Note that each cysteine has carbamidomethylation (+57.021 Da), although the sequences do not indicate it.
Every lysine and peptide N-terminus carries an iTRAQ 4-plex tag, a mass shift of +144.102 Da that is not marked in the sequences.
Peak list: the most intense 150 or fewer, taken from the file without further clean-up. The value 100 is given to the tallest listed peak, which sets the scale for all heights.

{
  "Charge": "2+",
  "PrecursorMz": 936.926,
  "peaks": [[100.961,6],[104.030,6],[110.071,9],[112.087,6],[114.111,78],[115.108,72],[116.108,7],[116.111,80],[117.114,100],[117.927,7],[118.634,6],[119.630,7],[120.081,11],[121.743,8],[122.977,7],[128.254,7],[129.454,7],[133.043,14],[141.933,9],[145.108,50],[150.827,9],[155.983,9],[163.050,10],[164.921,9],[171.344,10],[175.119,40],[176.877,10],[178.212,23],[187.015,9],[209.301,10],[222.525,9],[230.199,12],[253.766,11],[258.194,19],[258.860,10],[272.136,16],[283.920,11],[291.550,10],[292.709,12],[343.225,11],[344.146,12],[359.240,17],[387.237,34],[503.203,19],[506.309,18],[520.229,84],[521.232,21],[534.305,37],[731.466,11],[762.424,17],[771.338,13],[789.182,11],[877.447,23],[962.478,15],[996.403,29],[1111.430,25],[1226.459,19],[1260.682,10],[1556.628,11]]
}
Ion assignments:
175.12  y1
520.23  y4
996.40  y8
1111.43  y9
1226.46  y10
258.19  b1
387.24  b2
534.31  b3
762.42  b5
877.45  b6
272.14  y2-NH3
503.20  y4-NH3
230.20  a1
359.24  a2
506.31  a3
344.15  LDD internal
112.09  imm R-NH3
120.08  imm F
133.04  imm C(cam)
145.11  intact tag
114.11  reporter
115.11  reporter
116.11  reporter
116.11  reporter
117.11  reporter
521.23  y4 M+1
Proposed sequence: IEFLDDVMMDACNR
Est. probability: 99%
Modifications: only the fixed ones; Molecular formula: C75[13C]3H125N20[15N]O26S3; Calculated mass: 1871.8338 Da; Intensity explained: 73%; Cleavages seen: 8 of 13; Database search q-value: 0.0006; Taxon: Mus musculus; Precursor neutral mass: 1871.837 Da; Order taken from the database: V7-D10, A11-N13

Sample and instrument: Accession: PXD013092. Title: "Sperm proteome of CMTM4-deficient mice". The specimen is from Mus musculus. Proteins were subjected to digestion with trypsin. The instrument used was Q Exactive.